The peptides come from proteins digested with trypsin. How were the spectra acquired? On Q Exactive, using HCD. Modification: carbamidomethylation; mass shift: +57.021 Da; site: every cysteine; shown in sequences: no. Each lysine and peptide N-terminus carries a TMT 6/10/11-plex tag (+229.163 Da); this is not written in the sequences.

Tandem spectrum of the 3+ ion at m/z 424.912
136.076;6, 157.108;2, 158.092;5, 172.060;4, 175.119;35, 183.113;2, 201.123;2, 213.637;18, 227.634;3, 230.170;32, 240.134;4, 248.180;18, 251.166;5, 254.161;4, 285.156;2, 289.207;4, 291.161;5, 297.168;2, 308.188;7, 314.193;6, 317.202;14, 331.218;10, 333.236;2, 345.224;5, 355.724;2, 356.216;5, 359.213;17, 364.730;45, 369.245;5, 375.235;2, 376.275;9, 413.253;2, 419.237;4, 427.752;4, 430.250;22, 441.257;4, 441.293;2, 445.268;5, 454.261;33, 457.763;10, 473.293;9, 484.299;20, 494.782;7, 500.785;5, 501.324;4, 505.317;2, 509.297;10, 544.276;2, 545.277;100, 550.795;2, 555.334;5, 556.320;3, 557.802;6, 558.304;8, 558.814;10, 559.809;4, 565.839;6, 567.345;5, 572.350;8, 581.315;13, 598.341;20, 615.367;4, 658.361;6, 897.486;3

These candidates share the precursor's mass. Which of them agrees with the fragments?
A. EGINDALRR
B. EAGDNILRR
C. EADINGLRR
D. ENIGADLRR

The answer is C. The matched b and y ions number 4 for A, 5 for B, 12 for C and 4 for D.

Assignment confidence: near certain
Peak annotations: 157.11 -> y_1-H2O | 158.09 -> y_1-NH3 | 175.12 -> y_1 | 230.17 -> intact tag | 251.17 -> y_4++ | 285.16 -> int ING | 308.19 -> y_5++ | 314.19 -> y_2-NH3 | 331.22 -> y_2 | 356.22 -> y_6-NH3++ | 359.21 -> b_1 | 364.73 -> y_6++ | 419.24 -> precursor-NH3+++ | 430.25 -> b_2 | 441.26 -> int NGLR | 457.76 -> y_8++ | 484.30 -> y_4-NH3 | 501.32 -> y_4 | 545.28 -> b_3 | 598.34 -> y_5-NH3 | 615.37 -> y_5 | 658.36 -> b_4 | 897.49 -> y_8-NH3